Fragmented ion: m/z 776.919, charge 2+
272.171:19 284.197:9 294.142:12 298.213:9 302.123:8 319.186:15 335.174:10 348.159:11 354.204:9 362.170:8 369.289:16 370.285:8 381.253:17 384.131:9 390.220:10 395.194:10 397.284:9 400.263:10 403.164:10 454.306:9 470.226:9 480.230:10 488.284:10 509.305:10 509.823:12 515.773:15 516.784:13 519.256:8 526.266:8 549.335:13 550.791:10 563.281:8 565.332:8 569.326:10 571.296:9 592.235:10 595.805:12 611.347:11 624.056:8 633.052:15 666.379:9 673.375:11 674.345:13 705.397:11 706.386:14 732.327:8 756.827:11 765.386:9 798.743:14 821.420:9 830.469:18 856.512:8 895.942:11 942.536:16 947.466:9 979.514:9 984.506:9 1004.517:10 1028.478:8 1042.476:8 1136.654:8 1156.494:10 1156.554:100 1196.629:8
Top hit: LGLIPGDGGAWLMPR
Certainty: 90%
Formula: C71H113N19O18S
Calculated monoisotopic mass: 1551.8232 Da
Bond coverage: 4 of 14
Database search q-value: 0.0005
From protein: 3-hydroxybutyryl-CoA dehydratase (CCNA_02658, A0A0H3CCN9)
Protein positions: 142-156
Species: Caulobacter vibrioides
Stretches of unproven order: L1-L3, P5-D7, G8-M13, P14-R15
Annotated peaks: 272.17 y2, 284.20 b3, 369.29 a4, 397.28 b4, 666.38 b7, 705.40 b8-H2O, 1042.48 y10-NH3, 1156.55 y11

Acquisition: Organism(s): Caulobacter vibrioides NA1000. The sample: strain: NA1000; material: whole cells. Digestion enzyme: trypsin. Tandem mass spectra were obtained on timsTOF Pro.